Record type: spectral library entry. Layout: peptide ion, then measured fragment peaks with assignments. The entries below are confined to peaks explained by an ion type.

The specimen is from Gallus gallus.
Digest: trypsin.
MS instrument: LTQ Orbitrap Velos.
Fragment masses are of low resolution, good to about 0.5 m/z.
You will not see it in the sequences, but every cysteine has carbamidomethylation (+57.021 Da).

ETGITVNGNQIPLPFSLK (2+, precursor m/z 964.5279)
591.34;36 [y5]
704.48;4 [y6]
783.57;3 [y7-H2O]
801.51;100 [y7]
802.57;6 [y7 isotope]
868.50;4 [b9-H2O]
914.68;15 [y8]
996.53;7 [b10-H2O]
1014.69;4 [b10]
1042.80;3 [y9]
1109.65;27 [b11-H2O]
1127.65;20 [b11]
1156.75;5 [y10]
1213.79;13 [y11]
1310.71;4 [y12-NH3]
1319.76;4 [b13-H2O]
1327.83;36 [y12]
1328.87;3 [y12 isotope]
1337.73;13 [b13]
1426.83;6 [y13]
1527.91;9 [y14]
1563.99;3 [b15-H2O]
1581.91;4 [b15]
Assignment confidence: high

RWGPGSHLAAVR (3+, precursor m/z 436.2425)
175.13;19 [y1]
257.18;9 [y2-NH3]
274.24;4 [y2]
328.30;6 [y3-NH3]
333.81;25 [y6++]
345.29;26 [y3]
380.91;52 [b7-H2O++]
389.76;80 [b7++]
398.35;4 [y4-H2O]
399.27;11 [y4-NH3]
416.42;6 [y4]
446.32;17 [b8++]
481.81;17 [b9++]
517.54;16 [b10++]
529.46;100 [y5]
530.43;23 [y5 isotope]
554.37;12 [b5]
555.31;5 [b5 isotope]
575.95;5 [y11++]
623.38;15 [b6-H2O]
641.42;43 [b6]
642.37;13 [b6 isotope]
666.49;4 [y6]
778.49;17 [b7]
779.51;5 [b7 isotope]
Assignment confidence: high

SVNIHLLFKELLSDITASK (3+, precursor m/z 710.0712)
301.20;16 [b3]
519.48;18 [y5]
591.59;31 [b10++]
603.03;19 [y11++]
634.59;33 [y6]
639.14;16 [b11-H2O++]
646.55;13 [b6-H2O]
648.26;97 [b11++]
664.56;21 [b6]
676.49;23 [y12++]
721.57;54 [y7]
722.56;19 [y7 isotope]
733.34;14 [y13++]
777.44;36 [b7]
834.49;58 [y8]
835.56;22 [y8 isotope]
858.21;100 [y15++]
924.69;36 [b8]
925.87;26 [b8 isotope]
947.62;28 [y9]
971.57;31 [y17++]
1076.79;17 [y10]
Assignment confidence: high

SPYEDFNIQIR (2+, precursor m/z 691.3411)
288.39;14 [y2]
330.19;14 [b3-H2O]
348.23;15 [b3]
398.23;5 [y3-H2O]
416.28;47 [y3]
417.42;6 [y3 isotope]
449.38;4 [a4]
459.25;6 [b4-H2O]
477.30;17 [b4]
478.33;3 [b4 isotope]
529.43;29 [y4]
530.41;10 [y4 isotope]
574.34;4 [b5-H2O]
592.26;27 [b5]
593.34;4 [b5 isotope]
599.41;21 [y9++]
643.47;45 [y5]
644.49;12 [y5 isotope]
648.17;61 [y10++]
711.38;4 [a6]
721.46;4 [b6-H2O]
790.53;54 [y6]
791.54;17 [y6 isotope]
835.55;4 [b7-H2O]
836.41;5 [b7-NH3]
853.53;5 [b7]
854.66;3 [b7 isotope]
905.62;100 [y7]
906.61;37 [y7 isotope]
966.50;10 [b8]
1016.67;6 [y8-H2O]
1034.65;58 [y8]
1035.67;23 [y8 isotope]
1077.53;3 [b9-NH3]
1094.59;4 [b9]
1190.54;3 [b10-NH3]
1197.68;30 [y9]
1198.72;12 [y9 isotope]
1207.69;5 [b10]
Assignment confidence: high

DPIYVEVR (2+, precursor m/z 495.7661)
175.04;3 [y1]
185.16;4 [a2]
213.04;7 [b2]
274.14;17 [y2]
298.28;5 [a3]
308.14;7 [b3-H2O]
326.18;36 [b3]
389.82;12 [y6++]
403.24;20 [y3]
404.33;3 [y3 isotope]
438.34;14 [y7++]
461.28;8 [a4]
502.36;53 [y4]
503.32;11 [y4 isotope]
588.35;9 [b5]
589.42;4 [b5 isotope]
665.45;100 [y5]
666.42;31 [y5 isotope]
778.72;13 [y6]
779.68;6 [y6 isotope]
816.58;2 [b7]
Assignment confidence: high